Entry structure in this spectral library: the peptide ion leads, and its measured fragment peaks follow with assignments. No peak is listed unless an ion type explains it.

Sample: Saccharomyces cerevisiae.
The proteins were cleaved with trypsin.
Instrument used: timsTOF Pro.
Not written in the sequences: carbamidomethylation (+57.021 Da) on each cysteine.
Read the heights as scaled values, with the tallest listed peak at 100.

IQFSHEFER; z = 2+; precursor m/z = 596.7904
1) 1192.572 [100] [precursor]
2) 951.431 [31] [y7]
3) 1079.488 [24] [y8]
4) 804.363 [13] [y6]
5) 717.327 [12] [y5]
6) 531.737 [12] [y8-NH3²⁺]
7) 531.242 [7] [y8-H2O²⁺]
8) 242.150 [6] [b2]
9) 451.230 [4] [y3]
10) 501.207 [4] [internal-FSHE]
11) 786.350 [2] [y6-H2O]
12) 587.787 [2] [precursor-H2O²⁺]
13) 225.098 [1] [internal-SH]
14) 467.213 [1] [y7-H2O²⁺]
15) 287.134 [1] [y2-NH3]
Match confidence: 0.99

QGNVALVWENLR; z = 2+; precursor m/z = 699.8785
1) 717.366 [100] [y5]
2) 816.434 [81] [y6]
3) 1398.739 [59] [precursor]
4) 929.512 [50] [y7]
5) 382.171 [28] [b4-NH3]
6) 453.210 [27] [b5-NH3]
7) 583.318 [25] [b6]
8) 566.290 [22] [b6-NH3]
9) 1000.554 [21] [y8]
10) 399.199 [17] [b4]
11) 371.202 [17] [a4]
12) 300.126 [14] [b3]
13) 470.235 [13] [b5]
14) 868.457 [11] [b8]
15) 531.285 [10] [y4]
16) 682.384 [10] [b7]
17) 283.105 [7] [b3-NH3]
18) 342.176 [7] [internal-GNVA]
19) 271.137 [6] [internal-GNV]
20) 402.239 [6] [y3]
Match confidence: 0.99

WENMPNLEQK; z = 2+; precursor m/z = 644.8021
1) 728.389 [100] [y6]
2) 1288.593 [86] [precursor]
3) 973.471 [45] [y8]
4) 430.171 [40] [b3]
5) 956.443 [39] [y8-NH3]
6) 316.128 [32] [b2]
7) 859.433 [28] [y7]
8) 288.137 [27] [a2]
9) 1102.522 [14] [y9]
10) 561.206 [14] [b4]
11) 404.213 [12] [y3]
12) 517.294 [11] [y4]
13) 1084.514 [9] [y9-H2O]
14) 885.385 [9] [b7]
15) 413.143 [5] [b3-NH3]
16) 635.795 [5] [precursor-H2O²⁺]
17) 1125.459 [5] [b9-NH3]
Match confidence: 0.99